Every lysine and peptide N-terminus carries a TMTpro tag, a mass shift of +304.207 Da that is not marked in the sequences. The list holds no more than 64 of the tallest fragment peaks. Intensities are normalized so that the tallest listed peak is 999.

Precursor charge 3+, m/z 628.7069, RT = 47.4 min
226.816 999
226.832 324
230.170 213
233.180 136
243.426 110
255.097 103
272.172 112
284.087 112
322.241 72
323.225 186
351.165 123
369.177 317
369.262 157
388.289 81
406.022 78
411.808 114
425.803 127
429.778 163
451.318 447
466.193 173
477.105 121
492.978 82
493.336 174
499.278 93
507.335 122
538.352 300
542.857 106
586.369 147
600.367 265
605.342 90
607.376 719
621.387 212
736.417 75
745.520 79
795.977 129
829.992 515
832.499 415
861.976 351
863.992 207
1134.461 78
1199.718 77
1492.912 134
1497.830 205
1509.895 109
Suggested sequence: KIYADM[Oxidation]SK (confidence 0.99)
Mass error: -1.0 ppm
Bonds covered: 7 of 7
Measured neutral mass: 1883.099 Da
Stretches of unproven order: none
Annotation:
369.26	b_1++
425.80	b_2++
451.32	y_1
507.34	b_3++
538.35	y_2
542.86	b_4++
600.37	b_5++
607.38	precursor-CH4SO+++
621.39	y_3-CH4SO
736.42	y_4-CH4SO
1199.72	b_5

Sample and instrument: Organism(s): Bdellovibrio bacteriovorus HD100. Experimental condition: strain: HD100 and K-12 MG1655; material: cell pellet; genotype: wild type; medium: Ca/HEPES buffer. Digestion of the proteins employed trypsin. For these measurements the instrument was Orbitrap Fusion Lumos.